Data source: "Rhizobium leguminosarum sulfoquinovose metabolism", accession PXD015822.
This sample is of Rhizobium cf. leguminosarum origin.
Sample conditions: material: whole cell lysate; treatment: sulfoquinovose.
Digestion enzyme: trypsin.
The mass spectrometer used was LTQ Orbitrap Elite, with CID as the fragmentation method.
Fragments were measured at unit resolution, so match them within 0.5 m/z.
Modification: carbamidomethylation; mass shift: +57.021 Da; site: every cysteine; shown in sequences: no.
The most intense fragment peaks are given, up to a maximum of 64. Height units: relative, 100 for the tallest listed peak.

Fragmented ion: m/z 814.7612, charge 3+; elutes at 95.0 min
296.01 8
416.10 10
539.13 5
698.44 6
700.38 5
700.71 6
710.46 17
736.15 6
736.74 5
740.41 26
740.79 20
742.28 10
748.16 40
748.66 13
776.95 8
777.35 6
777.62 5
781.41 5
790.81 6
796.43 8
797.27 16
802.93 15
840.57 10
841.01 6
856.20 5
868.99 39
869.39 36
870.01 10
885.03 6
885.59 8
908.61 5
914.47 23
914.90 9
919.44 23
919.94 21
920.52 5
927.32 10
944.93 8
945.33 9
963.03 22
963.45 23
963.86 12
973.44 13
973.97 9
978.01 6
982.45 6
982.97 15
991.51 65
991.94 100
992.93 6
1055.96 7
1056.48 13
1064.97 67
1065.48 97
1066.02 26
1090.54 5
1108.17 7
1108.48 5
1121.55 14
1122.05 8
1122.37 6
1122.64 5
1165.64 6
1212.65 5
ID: LSIFGSTGSIGQNTLNVVDHLGGR (fairly high, 90%)
Mods: none; Monoisotopic mass: 2441.2663 Da; Backbone bonds with an ion: 10 of 23; Measured neutral mass: 2441.262 Da
Marked peaks: 991.94 y20++; 1065.48 y21++; 748.16 y22+++; 868.99 y17++; 740.41 y14++; 963.45 b10; 919.44 y18++; 963.03 y19++; 710.46 y21+++; 797.27 y15++; 1121.55 y22++; 840.57 y16++; 945.33 b10-H2O; 296.01 b3-H2O; 539.13 y5